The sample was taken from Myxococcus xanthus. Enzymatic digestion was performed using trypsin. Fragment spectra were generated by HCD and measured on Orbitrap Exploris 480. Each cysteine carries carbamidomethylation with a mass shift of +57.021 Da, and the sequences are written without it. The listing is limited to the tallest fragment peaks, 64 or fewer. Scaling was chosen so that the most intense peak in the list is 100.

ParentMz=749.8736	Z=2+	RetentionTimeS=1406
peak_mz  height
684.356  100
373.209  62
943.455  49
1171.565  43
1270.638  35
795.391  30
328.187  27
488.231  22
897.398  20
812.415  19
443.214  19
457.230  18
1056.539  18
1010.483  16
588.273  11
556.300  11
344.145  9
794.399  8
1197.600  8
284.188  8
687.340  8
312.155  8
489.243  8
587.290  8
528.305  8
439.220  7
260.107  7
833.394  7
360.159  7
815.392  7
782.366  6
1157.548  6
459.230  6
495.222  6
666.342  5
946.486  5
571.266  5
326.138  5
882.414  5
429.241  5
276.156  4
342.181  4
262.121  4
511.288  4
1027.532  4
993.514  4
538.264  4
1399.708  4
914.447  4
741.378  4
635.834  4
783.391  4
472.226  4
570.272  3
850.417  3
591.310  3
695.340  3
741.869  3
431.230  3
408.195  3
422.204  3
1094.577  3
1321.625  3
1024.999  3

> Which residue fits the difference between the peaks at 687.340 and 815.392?
The peaks are 128.052 apart, matching glutamine (Q) with residue mass 128.059.

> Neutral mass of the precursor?
From (m/z − 1.00728) × 2 we get 1497.733 Da.

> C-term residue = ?
Lysine, symbol K.

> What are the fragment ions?
y2 +EK = 276.156; y3 +P = 373.209; y4 +D = 488.231; y6 +PV = 684.356; y7 +Q = 812.415; y8 +M = 943.455; y9 +L = 1056.539; y10 +D = 1171.565; y11 +V = 1270.638; b3 +VEV = 328.187; b4 +D = 443.214; b5 +L = 556.300; b6 +M = 687.340; b7 +Q = 815.392; y5-NH3 = 570.272; y6-H2O = 666.342; y7-H2O = 794.399; y7-NH3 = 795.391; b9-H2O = 993.514; a5 = 528.305; int MQ = 260.107; int PVD = 312.155; int EVD = 344.145; int DLM = 360.159; int EVDL = 457.230; int VDLM = 459.230

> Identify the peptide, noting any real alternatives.
VEVDLMQPVDPEK
Confidence: near certain